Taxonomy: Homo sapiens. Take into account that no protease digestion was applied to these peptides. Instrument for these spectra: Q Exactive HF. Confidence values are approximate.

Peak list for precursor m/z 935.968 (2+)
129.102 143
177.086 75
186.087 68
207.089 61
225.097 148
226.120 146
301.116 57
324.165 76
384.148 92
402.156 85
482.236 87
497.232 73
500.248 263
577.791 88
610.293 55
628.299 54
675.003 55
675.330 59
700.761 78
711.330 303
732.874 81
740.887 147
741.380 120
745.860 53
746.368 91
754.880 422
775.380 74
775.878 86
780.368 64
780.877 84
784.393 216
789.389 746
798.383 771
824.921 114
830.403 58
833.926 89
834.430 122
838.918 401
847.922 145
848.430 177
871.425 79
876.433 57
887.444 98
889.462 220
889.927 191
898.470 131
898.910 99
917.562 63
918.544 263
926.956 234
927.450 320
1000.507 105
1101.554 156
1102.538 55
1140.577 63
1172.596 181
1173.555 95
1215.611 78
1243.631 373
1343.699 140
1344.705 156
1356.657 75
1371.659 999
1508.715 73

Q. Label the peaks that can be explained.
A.
mz,ion
177.09,y2 +TG
500.25,y5 +HSV
628.30,y6 +Q
871.43,y9 +TAA
402.16,b4
1000.51,b9
1101.55,b10 +T
1172.60,b11 +A
1243.63,b12 +A
1508.72,b14 +QH
754.88,b14++
798.38,b15++ +S
847.92,b16++ +V
482.24,y5-H2O
610.29,y6-H2O
833.93,y16-H2O++
834.43,y16-NH3++
384.15,b4-H2O
497.23,b5-H2O
577.79,b11-H2O++
745.86,b14-H2O++
746.37,b14-NH3++
789.39,b15-H2O++
838.92,b16-H2O++
889.46,b17-H2O++
889.93,b17-NH3++
926.96,precursor-H2O++
927.45,precursor-NH3++
186.09,int GQ
207.09,int HS-H2O
225.10,int HS
324.17,int HSV
848.43,b16++ M+1

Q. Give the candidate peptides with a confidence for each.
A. (+42.01)-SGQSLTDRITAAQHSVTG
Est. probability: 99%

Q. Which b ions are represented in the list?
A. b4, b9, b10, b11, b12, b14, b15 and b16.

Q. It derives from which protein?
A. Phosphatidylinositol-binding clathrin assembly protein (PICALM, Q13492), residues 2 to 19.

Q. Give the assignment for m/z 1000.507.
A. The ion b9 accounts for m/z 1000.507: the first 9 residues (SGQSLTDRI), charge 1+.

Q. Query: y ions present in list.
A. y2, y5, y6 and y9.